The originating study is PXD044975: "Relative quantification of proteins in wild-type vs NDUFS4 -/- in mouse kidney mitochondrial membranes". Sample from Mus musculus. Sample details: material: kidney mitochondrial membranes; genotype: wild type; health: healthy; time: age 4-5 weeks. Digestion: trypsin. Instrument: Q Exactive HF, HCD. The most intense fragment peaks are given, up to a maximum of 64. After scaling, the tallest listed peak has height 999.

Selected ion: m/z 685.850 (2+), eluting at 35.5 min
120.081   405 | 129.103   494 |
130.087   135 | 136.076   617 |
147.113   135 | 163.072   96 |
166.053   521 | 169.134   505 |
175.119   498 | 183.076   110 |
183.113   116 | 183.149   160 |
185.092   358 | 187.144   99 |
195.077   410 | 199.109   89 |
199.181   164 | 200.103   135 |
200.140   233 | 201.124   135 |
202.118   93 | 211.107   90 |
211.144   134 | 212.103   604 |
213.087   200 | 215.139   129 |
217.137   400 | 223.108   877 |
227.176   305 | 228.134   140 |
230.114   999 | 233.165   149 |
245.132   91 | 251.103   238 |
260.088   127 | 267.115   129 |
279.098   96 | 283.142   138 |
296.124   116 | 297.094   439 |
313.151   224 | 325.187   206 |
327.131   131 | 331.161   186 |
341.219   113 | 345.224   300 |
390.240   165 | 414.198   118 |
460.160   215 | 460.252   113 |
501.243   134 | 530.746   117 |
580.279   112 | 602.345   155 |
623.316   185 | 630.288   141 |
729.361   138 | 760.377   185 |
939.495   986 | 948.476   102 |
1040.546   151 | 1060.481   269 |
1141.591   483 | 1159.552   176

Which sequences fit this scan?
TQTTPLVEYYR (confidence 0.99)

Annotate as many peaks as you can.
136.08  immonium Y
175.12  y1+
202.12  a2+
212.10  b2-H2O+
213.09  b2-NH3+
230.11  b2+
313.15  b3-H2O+
331.16  b3+
414.20  b4-H2O+
501.24  y3+
630.29  y4+
729.36  y5+
939.50  y7+
1040.55  y8+
1141.59  y9+

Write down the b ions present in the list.
b2 and b3.

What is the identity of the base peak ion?
mz=230.114; ion=b2+; description=the first 2 residues (TQ), charge 1+

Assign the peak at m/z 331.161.
The ion observed at m/z 331.161 is b3+. It represents the first 3 residues (TQT), charge 1+.

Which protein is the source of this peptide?
Adenylate kinase 2, mitochondrial (Ak2, Q9WTP6), residues 192 to 202.